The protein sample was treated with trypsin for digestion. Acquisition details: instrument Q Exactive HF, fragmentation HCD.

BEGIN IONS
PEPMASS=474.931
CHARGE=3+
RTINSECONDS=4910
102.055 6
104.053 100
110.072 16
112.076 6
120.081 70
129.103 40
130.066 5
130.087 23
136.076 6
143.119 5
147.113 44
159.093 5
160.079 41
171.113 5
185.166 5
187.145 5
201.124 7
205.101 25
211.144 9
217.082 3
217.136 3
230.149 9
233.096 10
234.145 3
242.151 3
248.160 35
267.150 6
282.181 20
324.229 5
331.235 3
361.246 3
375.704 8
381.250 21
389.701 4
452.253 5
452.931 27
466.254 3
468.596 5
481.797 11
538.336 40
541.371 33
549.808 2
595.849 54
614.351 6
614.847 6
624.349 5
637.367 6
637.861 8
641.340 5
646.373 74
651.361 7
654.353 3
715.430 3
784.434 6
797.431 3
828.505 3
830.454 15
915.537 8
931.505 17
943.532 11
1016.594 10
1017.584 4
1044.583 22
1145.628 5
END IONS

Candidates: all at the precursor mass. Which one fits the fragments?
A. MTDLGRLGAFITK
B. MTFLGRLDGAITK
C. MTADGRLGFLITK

Final answer: A, MTDLGRLGAFITK.

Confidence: 99%
Peak assignments:
| m/z | ion |
|---|---|
| 104.053 | immonium M |
| 120.081 | immonium F |
| 129.103 | y1-H2O |
| 130.087 | y1-NH3 |
| 143.119 | internal-LG-CO |
| 147.113 | y1 |
| 171.113 | internal-LG |
| 205.101 | a2 |
| 217.082 | internal-TD |
| 230.149 | y2-H2O |
| 233.096 | b2 |
| 242.151 | internal-LGA |
| 248.160 | y2 |
| 361.246 | y3 |
| 481.797 | y9^2+ |
| 538.336 | y10^2+ |
| 595.849 | y11^2+ |
| 637.367 | y12-H2O^2+ |
| 637.861 | y12-NH3^2+ |
| 646.373 | y12^2+ |